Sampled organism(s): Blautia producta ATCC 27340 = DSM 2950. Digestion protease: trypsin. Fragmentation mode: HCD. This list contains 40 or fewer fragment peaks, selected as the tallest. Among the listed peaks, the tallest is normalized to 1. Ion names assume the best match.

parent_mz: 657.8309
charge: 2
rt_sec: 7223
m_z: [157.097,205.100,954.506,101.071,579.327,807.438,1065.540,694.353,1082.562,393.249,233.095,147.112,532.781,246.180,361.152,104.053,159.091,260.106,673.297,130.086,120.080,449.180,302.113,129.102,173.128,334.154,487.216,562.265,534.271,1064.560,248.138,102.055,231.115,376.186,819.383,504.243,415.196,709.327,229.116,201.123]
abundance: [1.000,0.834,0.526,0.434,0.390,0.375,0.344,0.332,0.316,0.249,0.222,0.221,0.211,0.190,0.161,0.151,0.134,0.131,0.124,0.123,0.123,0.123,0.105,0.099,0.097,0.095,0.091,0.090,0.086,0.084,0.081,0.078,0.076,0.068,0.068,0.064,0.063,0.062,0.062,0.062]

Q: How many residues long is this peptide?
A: Residues: 10.

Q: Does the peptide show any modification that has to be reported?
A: No, nothing to report.

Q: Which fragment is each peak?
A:
147.112	y1 +K
246.180	y2 +V
393.249	y3 +F
579.327	y4 +W
694.353	y5 +D
807.438	y6 +L
954.506	y7 +F
1082.562	y8 +Q
233.095	b2 +TM
361.152	b3 +Q
129.102	y1-H2O
130.086	y1-NH3
1064.560	y8-H2O
1065.540	y8-NH3
532.781	y8-H2O^2
205.100	a2
201.123	internal LD-CO
229.116	internal LD
260.106	internal MQ
302.113	internal DW
334.154	internal WF
376.186	internal FLD
415.196	internal LDW
449.180	internal DWF
504.243	internal QFLD
562.265	internal FLDW
101.071	immonium Q
104.053	immonium M
120.080	immonium F
159.091	immonium W

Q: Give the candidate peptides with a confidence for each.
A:
1. TMQFLDWFVK (0.99)

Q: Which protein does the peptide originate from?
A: Ferritin (GXM18_18780, A0ABX6JB43), residues 116 to 125.

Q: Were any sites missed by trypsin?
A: No, none.

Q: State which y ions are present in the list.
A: y1, y2, y3, y4, y5, y6, y7 and y8.

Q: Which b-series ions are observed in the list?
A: b2 and b3.